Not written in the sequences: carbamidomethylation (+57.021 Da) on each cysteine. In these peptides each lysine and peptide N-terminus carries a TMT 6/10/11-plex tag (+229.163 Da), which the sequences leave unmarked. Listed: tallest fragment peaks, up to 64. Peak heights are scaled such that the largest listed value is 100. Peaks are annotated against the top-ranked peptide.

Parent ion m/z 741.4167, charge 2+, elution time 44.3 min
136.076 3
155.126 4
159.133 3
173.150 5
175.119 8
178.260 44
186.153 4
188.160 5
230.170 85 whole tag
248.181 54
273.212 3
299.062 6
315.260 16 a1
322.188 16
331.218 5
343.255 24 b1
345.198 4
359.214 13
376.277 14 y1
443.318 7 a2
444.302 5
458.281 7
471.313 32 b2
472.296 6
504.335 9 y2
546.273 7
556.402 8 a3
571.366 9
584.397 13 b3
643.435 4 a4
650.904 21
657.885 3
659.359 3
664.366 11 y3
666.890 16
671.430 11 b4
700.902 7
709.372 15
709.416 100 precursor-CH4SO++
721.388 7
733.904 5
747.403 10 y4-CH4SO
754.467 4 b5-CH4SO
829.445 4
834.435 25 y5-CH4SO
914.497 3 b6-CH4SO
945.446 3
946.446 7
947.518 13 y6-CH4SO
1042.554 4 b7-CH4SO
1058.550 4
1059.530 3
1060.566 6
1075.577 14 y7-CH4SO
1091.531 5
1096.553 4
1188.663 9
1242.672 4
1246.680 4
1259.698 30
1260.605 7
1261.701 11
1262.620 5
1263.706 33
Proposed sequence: LQISM(ox)CQK
Reliability: confident
Modified residues: oxidation on M5
Elemental formula: C57[13C]8H114N14[15N]2O18S2
Calculated monoisotopic mass: 1480.8148 Da
Precursor error: +2.8 ppm
Matched intensity: 49%
Order taken from the database: none

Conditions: The sample derives from Cricetulus griseus. Recorded for this sample: tmt channels: CHO-K1-IgG cells, CHL-YN-IgG cells, lung tissue (triplicates); fraction: 24. Proteolytic enzyme: trypsin. Instrument: Orbitrap Fusion Lumos, HCD.